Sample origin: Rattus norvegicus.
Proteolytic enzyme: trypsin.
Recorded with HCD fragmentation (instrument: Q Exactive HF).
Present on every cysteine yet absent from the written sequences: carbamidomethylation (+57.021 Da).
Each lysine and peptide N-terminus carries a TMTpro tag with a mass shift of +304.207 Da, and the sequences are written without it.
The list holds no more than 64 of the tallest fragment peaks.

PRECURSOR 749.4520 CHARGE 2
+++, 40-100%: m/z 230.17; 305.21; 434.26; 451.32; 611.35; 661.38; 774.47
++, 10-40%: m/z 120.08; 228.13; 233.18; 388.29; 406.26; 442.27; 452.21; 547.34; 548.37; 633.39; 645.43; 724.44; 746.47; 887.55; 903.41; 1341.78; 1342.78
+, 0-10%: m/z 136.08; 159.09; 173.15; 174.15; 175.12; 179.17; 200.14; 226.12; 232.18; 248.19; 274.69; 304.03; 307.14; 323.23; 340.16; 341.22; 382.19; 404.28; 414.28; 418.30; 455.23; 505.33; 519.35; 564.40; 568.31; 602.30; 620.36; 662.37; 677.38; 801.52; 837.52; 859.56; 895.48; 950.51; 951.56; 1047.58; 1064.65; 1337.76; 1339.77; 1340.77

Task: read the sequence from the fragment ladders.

With a charge of 2+, the precursor at m/z 749.4520 amounts to 1496.889 Da as a neutral molecule.

y series, C-terminal end first, starting from the mass of water plus a proton (19.018):
y1 451.32: +432.30 = K(+304.21)
y2 611.35: +160.03 = C(+57.02)
y3 724.44: +113.09 = L/I
y4 837.52: +113.08 = L/I
y5 951.56: +114.04 = N
y6 1064.65: +113.09 = L/I
What remains between the final y ion and the whole peptide (MH+)? 433.25 = E with the terminal +304.21

From a start of one proton (1.007), the b ions read from the N-terminal end:
b1 434.26: +433.25 = E with the terminal +304.21
b2 547.34: +113.08 = L/I
b3 661.38: +114.04 = N
b4 774.47: +113.09 = L/I
b5 887.55: +113.08 = L/I
b6 1047.58: +160.03 = C(+57.02)
(MH+ - H2O) less the final b ion: 432.31 = K(+304.21)

Match: ELNIICK, calculated mass 1496.888 Da. These steps cannot tell L from I.

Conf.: near certain
Interpreted peaks: y1 = 451.32 | y2 = 611.35 | y3 = 724.44 | y4 = 837.52 | y5 = 951.56 | y6 = 1064.65 | b1 = 434.26 | b2 = 547.34 | b3 = 661.38 | b4 = 774.47 | b5 = 887.55 | b6 = 1047.58 | a1 = 406.26 | a2 = 519.35 | a3 = 633.39 | a4 = 746.47 | a5 = 859.56 | LN-CO internal = 200.14 | LN internal = 228.13 | LNI internal = 341.22 | cleaved tag = 305.21